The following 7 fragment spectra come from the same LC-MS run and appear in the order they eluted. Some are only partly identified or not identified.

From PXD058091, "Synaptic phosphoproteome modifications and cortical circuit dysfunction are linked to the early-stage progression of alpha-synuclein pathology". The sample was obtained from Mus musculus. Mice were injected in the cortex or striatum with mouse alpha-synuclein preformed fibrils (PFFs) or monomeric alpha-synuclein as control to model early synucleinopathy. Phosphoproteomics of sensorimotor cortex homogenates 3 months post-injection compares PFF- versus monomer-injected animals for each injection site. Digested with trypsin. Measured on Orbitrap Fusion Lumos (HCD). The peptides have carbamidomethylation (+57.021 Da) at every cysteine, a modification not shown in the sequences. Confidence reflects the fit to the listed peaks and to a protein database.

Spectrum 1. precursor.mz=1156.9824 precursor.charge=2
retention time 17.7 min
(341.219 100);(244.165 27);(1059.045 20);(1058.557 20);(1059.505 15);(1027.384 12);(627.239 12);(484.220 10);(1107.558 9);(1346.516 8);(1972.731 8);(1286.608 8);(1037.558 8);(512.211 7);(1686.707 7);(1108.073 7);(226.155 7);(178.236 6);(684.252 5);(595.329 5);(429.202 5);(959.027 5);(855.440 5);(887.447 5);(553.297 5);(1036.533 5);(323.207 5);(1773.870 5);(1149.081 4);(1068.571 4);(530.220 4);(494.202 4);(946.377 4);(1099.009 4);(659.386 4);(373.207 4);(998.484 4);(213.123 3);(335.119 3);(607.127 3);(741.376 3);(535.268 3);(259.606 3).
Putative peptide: TGSEHN[Deamidated]GPMDGQSGSETSPDPPK (prob. 0.90)
Mods: deamidation on N6
Monoisotopic mass: 2311.9499 Da
Bond coverage: 8 of 22
Precursor neutral mass: 2311.950 Da
Annotation: 226.155 [y(2)-H2O]; 244.165 [y(2)]; 323.207 [y(3)-H2O]; 341.219 [y(3)]; 494.202 [b(5)-H2O]; 512.211 [b(5)]; 553.297 [y(5)]; 627.239 [b(6)]; 684.252 [b(7)]; 741.376 [y(7)]; 1027.384 [b(10)]; 1286.608 [y(13)]; 1686.707 [y(17)]; 1972.731 [b(20)]

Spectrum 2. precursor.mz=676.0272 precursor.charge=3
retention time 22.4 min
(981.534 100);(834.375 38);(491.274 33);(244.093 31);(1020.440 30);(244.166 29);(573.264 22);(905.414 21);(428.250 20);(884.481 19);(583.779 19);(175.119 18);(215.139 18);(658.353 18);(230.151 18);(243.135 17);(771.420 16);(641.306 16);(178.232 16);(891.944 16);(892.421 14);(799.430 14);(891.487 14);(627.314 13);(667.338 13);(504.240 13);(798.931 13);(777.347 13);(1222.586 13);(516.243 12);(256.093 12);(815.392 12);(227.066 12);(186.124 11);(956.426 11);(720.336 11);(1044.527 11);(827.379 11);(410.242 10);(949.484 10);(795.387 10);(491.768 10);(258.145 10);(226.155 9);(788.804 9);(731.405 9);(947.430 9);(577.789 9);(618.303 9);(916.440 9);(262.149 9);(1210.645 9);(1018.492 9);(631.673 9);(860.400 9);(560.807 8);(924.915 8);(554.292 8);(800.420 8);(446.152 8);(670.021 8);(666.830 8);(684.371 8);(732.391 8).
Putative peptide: DQGKSEGITKPSLQQPSPK with an M+1 precursor (prob. 0.99)
Mods: none
Monoisotopic mass: 2024.0538 Da
Bond coverage: 10 of 18
Precursor neutral mass: 2025.060 Da (M+1 peak)
Annotation: 226.155 [y(2)-H2O]; 227.066 [b(2)-NH3]; 244.093 [b(2)]; 244.166 [y(2)]; 410.242 [y(4)-H2O]; 428.250 [y(4)]; 491.274 [y(9)++]; 516.243 [b(5)]; 554.292 [internal-PSLQQ]; 667.338 [y(6)-NH3]; 670.021 [precursor-NH3+++]; 684.371 [y(6)]; 798.931 [y(15)++]; 799.430 [y(15)++ isotope]; 815.392 [b(8)]; 884.481 [y(8)]; 891.487 [y(17)++]; 916.440 [b(9)]; 981.534 [y(9)]; 1044.527 [b(10)]

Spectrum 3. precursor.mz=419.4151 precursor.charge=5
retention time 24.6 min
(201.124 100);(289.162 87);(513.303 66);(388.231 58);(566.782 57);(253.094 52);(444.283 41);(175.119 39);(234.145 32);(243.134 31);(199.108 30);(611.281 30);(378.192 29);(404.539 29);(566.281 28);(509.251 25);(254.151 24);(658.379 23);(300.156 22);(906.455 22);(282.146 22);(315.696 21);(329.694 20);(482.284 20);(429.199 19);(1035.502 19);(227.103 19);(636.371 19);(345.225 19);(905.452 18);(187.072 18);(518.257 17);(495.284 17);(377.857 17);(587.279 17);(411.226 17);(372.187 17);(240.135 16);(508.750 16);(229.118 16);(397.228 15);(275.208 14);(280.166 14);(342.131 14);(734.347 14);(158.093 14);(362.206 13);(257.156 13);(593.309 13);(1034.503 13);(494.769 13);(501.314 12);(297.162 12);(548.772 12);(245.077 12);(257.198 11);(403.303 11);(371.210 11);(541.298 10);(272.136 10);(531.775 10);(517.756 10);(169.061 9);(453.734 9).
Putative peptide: PIRPGHYPASS[Phospho]PTAVHAVR (prob. 0.25) / PIRPGHYPASSPT[Phospho]AVHAVR (prob. 0.10)
These differ only in where the modification sits.
Precursor neutral mass: 2092.039 Da
Annotation (top candidate): 158.093 [y(1)-NH3]; 175.119 [y(1)]; 329.694 [b(6)++]; 345.225 [y(3)]; 411.226 [b(7)++]; 482.284 [y(4)]; 509.251 [y(9)++]; 658.379 [b(6)]

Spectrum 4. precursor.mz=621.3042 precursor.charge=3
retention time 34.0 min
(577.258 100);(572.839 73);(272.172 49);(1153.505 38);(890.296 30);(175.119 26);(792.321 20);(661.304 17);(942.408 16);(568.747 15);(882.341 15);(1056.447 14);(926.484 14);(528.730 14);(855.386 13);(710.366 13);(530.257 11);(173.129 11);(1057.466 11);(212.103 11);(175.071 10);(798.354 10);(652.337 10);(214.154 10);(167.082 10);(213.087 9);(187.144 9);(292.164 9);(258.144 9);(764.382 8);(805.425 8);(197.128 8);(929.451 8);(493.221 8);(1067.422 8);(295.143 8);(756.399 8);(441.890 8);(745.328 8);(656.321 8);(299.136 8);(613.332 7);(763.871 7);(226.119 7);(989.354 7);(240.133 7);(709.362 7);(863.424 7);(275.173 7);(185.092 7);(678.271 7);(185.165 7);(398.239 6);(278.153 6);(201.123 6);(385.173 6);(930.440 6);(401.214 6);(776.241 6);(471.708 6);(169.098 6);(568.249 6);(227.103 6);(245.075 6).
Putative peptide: SLPPTTEEEAPGPPGEPR with an M+1 precursor (prob. 0.90)
Mods: none
Monoisotopic mass: 1859.8901 Da
Bond coverage: 6 of 17
Precursor neutral mass: 1860.891 Da (M+1 peak)
Annotation: 173.129 [a(2)]; 175.119 [y(1)]; 201.123 [b(2)]; 272.172 [y(2)]; 401.214 [y(3)]; 652.337 [y(6)]; 709.362 [y(7)]; 710.366 [y(7) isotope]

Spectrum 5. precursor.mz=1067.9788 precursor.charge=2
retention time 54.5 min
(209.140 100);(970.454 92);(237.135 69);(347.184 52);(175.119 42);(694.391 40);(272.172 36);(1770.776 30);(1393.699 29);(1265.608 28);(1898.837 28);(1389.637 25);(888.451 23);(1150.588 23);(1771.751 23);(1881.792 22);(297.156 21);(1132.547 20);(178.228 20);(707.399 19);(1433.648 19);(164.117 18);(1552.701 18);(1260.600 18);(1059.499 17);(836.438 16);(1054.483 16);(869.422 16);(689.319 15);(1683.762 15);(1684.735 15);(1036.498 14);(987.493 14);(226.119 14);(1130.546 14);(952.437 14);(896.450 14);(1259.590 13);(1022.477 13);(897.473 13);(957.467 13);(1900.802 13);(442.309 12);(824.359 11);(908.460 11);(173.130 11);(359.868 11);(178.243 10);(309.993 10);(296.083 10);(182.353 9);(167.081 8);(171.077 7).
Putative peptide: HVQSMYEEAYSDYLKDR with an M+1 precursor (prob. 0.80) / HVQ[Deamidated]SMYEEAYSDYLKDR (prob. 0.10)
The extra dalton could be deamidation or an isotope peak.
Precursor neutral mass: 2133.943 Da (M+1 peak)
Annotation (top candidate): 175.119 [y(1)]; 209.140 [a(2)]; 237.135 [b(2)]; 347.184 [b(3)-H2O]; 694.391 [y(5)]; 896.450 [y(7)]; 1130.546 [y(9)]; 1259.590 [y(10)]; 1260.600 [y(10) isotope]

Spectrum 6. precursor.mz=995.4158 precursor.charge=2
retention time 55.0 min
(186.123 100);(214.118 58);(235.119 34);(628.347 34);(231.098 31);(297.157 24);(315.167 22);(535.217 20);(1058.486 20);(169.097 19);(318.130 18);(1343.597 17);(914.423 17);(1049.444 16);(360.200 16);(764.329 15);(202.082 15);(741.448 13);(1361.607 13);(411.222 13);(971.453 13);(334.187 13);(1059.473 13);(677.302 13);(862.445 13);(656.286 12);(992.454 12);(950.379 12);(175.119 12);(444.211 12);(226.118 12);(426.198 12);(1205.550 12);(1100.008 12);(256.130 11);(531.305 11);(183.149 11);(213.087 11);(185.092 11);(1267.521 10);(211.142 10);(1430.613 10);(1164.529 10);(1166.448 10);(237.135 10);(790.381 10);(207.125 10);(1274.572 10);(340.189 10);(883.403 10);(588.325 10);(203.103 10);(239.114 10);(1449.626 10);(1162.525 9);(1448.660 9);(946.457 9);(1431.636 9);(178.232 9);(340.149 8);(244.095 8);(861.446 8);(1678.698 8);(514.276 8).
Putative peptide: NVTESSS[Phospho]FSGGDNPHVLY (prob. 0.75) / NVTESS[Phospho]SFSGGDNPHVLY (prob. 0.20)
These differ only in where the modification sits.
Precursor neutral mass: 1988.817 Da
Annotation (top candidate): 186.123 [a(2)]; 202.082 [internal-SGG]; 214.118 [b(2)]; 297.157 [b(3)-H2O]; 315.167 [b(3)]; 318.130 [internal-TES]; 334.187 [internal-PHV]; 426.198 [b(4)-H2O]; 444.211 [b(4)]; 628.347 [y(5)]; 914.423 [y(8)]; 971.453 [y(9)]; 1058.486 [y(10)]; 1205.550 [y(11)]; 1274.572 [y(12)-H3PO4]; 1361.607 [y(13)-H3PO4]; 1448.660 [y(14)-H3PO4]

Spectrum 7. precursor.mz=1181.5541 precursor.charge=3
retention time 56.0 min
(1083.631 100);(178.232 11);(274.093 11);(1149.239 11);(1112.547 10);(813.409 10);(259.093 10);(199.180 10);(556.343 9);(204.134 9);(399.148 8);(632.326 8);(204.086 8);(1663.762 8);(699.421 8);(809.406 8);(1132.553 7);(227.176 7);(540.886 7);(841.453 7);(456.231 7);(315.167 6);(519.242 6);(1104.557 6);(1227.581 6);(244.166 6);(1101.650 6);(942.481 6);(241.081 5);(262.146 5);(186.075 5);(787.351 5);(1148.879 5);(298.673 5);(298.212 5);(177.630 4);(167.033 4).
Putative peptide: LIAASSRPNQAGSEGQLVLSSSQS[Phospho]EESDLGEEGK with an M+2 precursor (prob. 0.10) / LIAASSRPNQAGSEGQLVLSSSQSEES[Phospho]DLGEEGK with an M+2 precursor (prob. 0.10) / LIAASSRPNQAGSEGQLVLSSS[Phospho]QSEESDLGEEGK with an M+2 precursor (prob. 0.10) / LIAASSRPNQAGSEGQLVLS[Phospho]SSQSEESDLGEEGK with an M+2 precursor (prob. 0.10)
These differ only in where the modification sits.
Precursor neutral mass: 3541.640 Da (M+2 peak)
Annotation (top candidate): 199.180 [a(2)]; 204.134 [y(2)]; 227.176 [b(2)]; 298.212 [b(3)]; 315.167 [y(3)-H2O]; 519.242 [y(5)]; 632.326 [y(6)]; 699.421 [b(7)]